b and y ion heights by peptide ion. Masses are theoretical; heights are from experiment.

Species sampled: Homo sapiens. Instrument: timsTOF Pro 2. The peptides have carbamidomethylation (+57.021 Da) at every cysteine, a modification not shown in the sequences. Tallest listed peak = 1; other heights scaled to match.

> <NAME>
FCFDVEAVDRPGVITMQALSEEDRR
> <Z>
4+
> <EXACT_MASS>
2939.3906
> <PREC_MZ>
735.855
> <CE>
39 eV
m/z & rel_int & ion \\
308.1064 & 0.413 & b2 \\
446.2470 & 0.373 & y3 \\
704.3322 & 0.856 & y5 \\
791.3642 & 0.194 & y6 \\
851.4330 & 0.373 & y15 2+ \\
968.4182 & 1.000 & b8 \\

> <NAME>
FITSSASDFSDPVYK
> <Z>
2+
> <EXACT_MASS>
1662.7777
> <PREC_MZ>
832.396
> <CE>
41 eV
m/z & rel_int & ion \\
261.1598 & 0.386 & b2 \\
310.1761 & 0.298 & y2 \\
362.2074 & 0.323 & b3 \\
409.2445 & 0.399 & y3 \\
449.2395 & 0.290 & b4 \\
506.2973 & 1.000 & y4 \\
607.3086 & 0.462 & b6 \\
621.3243 & 0.244 & y5 \\
708.3563 & 0.231 & y6 \\
809.3676 & 0.198 & b8 \\
855.4247 & 0.172 & y7 \\
956.4360 & 0.206 & b9 \\
970.4517 & 0.298 & y8 \\
1057.4836 & 0.786 & y9 \\
1128.5208 & 0.198 & y10 \\
1158.4950 & 0.248 & b11 \\
1215.5529 & 0.412 & y11 \\
1302.5848 & 0.315 & y12 \\
1354.6161 & 0.361 & b13 \\
1403.6326 & 0.227 & y13 \\

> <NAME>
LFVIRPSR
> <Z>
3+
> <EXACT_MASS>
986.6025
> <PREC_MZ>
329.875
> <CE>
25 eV
m/z & rel_int & ion \\
314.6981 & 0.208 & y5 2+ \\
359.2037 & 0.153 & y3 \\
360.2282 & 0.076 & b3 \\
364.2323 & 0.423 & y6 2+ \\
437.7665 & 1.000 & y7 2+ \\
473.3122 & 0.048 & b4 \\
515.3049 & 0.054 & y4 \\
628.3889 & 0.094 & y5 \\
727.4573 & 0.071 & y6 \\

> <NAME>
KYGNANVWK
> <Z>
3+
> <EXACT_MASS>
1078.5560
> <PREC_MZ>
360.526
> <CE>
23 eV
m/z & rel_int & ion \\
333.1921 & 1.000 & y2 \\
432.2605 & 0.655 & y3 \\
463.2299 & 0.673 & b4 \\
534.2671 & 0.854 & b5 \\
546.3035 & 0.436 & y4 \\
617.3406 & 0.646 & y5 \\
648.3100 & 0.709 & b6 \\
747.3784 & 0.309 & b7 \\
788.4050 & 0.746 & y7 \\

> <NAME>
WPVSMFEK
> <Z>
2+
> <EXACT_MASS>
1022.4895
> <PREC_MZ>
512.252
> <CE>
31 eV
m/z & rel_int & ion \\
276.1554 & 0.069 & y2 \\
284.1393 & 0.069 & b2 \\
383.2078 & 0.069 & b3 \\
423.2238 & 0.073 & y3 \\
470.2398 & 0.037 & b4 \\
554.2643 & 0.087 & y4 \\
601.2803 & 0.038 & b5 \\
641.2963 & 0.429 & y5 \\
740.3647 & 0.285 & y6 \\
748.3487 & 0.024 & b6 \\
837.4175 & 1.000 & y7 \\
877.3913 & 0.061 & b7 \\

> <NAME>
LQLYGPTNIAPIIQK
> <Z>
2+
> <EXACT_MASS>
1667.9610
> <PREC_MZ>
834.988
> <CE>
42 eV
m/z & rel_int & ion \\
355.2340 & 0.933 & b3 \\
388.2554 & 1.000 & y3 \\
518.2973 & 0.135 & b4 \\
575.3188 & 0.337 & b5 \\
598.3923 & 0.518 & y5 \\
669.4294 & 0.342 & y6 \\
773.4192 & 0.311 & b7 \\
782.5134 & 0.492 & y7 \\
887.4622 & 0.290 & b8 \\
896.5564 & 0.155 & y8 \\
1000.5462 & 0.228 & b9 \\
1071.5834 & 0.181 & b10 \\
1094.6569 & 0.321 & y10 \\
1151.6783 & 0.342 & y11 \\
1314.7416 & 0.223 & y12 \\
1427.8257 & 0.181 & y13 \\